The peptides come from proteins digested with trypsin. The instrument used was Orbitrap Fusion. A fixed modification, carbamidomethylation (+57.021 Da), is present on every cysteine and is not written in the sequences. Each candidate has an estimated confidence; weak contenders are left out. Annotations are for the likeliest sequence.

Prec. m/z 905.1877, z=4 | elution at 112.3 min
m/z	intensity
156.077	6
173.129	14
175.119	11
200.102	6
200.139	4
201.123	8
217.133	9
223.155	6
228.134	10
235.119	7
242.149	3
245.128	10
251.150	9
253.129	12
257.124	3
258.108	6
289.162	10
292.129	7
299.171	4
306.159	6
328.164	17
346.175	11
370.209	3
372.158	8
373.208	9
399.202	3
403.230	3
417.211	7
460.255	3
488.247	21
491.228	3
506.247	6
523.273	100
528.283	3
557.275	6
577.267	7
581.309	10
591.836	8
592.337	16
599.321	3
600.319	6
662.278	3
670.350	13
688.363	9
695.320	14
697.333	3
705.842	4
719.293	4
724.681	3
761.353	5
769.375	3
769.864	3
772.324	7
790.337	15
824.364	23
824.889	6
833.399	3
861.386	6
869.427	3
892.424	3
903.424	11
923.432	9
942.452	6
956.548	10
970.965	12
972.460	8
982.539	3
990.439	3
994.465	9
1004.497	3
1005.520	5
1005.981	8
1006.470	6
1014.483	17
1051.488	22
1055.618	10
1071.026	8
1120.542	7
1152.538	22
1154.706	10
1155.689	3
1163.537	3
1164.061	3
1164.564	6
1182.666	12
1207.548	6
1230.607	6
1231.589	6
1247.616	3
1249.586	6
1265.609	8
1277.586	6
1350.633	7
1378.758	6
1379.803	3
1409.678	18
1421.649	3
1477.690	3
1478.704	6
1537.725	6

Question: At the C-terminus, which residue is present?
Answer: Arginine, symbol R.

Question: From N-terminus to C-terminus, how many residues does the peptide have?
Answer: A total of 37 residues.

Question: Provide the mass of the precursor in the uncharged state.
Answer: With 1.00728 as the proton mass, (m/z − 1.00728) × 4 = 3616.722 Da.

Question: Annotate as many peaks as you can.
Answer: 175.12 y1 +R, 289.16 y2 +N, 523.27 y4 +PH, 695.32 y6 +GD, 824.36 y7 +E, 923.43 y8 +V, 994.47 y9 +A, 1051.49 y10 +G, 1152.54 y11 +T, 1265.61 y12 +L, 1409.68 y14 +GS, 1537.73 y15 +Q, 769.38 y15(2+), 833.40 y16(2+) +Q, 942.45 y18(2+) +FA, 970.97 y19(2+) +G, 1014.48 y20(2+) +S, 1071.03 y21(2+) +I, 892.42 y27(3+), 201.12 b2 +SL, 688.36 b7, 1477.69 b16, 506.25 y4-NH3, 1247.62 y12-H2O, 824.89 y16-NH3(2+), 528.28 b5-H2O, 599.32 b6-H2O, 670.35 b7-H2O, 173.13 a2, 200.10 internal AQ, 217.13 internal PF-CO, 228.13 internal GAV, 235.12 internal PH, 242.15 internal GAI, 245.13 internal PF, 257.12 internal QQ, 292.13 internal SGF, 299.17 internal GGAI, 328.16 internal PFT-H2O, 346.18 internal PFT, 417.21 internal PFTA, 488.25 internal PFTAA

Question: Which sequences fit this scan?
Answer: SLPFTAAPGTEGYGGAISGFAQQGSLTGAVEGDPHNR
Confidence: high, 99%